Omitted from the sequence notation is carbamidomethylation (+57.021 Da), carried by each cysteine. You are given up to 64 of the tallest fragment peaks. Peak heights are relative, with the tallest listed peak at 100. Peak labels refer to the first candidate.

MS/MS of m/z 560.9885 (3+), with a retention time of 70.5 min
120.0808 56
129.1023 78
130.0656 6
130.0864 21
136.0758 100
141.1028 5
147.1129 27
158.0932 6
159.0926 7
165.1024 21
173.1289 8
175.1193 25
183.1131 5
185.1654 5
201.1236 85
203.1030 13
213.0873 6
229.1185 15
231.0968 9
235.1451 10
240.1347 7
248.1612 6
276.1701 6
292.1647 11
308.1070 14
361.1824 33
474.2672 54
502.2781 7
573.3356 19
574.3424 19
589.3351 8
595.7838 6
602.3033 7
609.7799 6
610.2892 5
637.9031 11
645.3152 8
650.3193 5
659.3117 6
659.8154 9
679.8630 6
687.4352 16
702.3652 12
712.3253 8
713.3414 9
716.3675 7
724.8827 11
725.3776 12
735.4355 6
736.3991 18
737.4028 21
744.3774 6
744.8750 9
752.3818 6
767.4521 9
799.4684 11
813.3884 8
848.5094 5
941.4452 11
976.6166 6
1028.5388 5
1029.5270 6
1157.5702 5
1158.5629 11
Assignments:
  120.08 imm(F)
  129.10 y1-H2O
  130.09 y1-NH3
  147.11 y1
  308.11 b2
  637.90 y11^2+
  687.44 y12^2+
  735.44 y6
  767.45 y13^2+
  848.51 y7
  976.62 y8
Plausible peptides:
1) FCVGLQKIEAIFKK, probability 99%
PTMs: only the fixed ones | Calculated mass: 1679.9433 Da | Precursor error: +0.2 ppm | Explained intensity: 25% | Bonds covered: 7 of 13 | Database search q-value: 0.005 | Species: Dicentrarchus labrax | Precursor neutral mass: 1679.944 Da | Order not fixed by the main ion series: G4-Q6, E9-K13

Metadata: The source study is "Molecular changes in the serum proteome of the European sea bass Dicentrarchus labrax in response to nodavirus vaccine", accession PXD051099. The sample under study is from Dicentrarchus labrax. Sample details: material: blood serum. Proteins were subjected to digestion with trypsin. What were the spectra measured on? Orbitrap Exploris 480.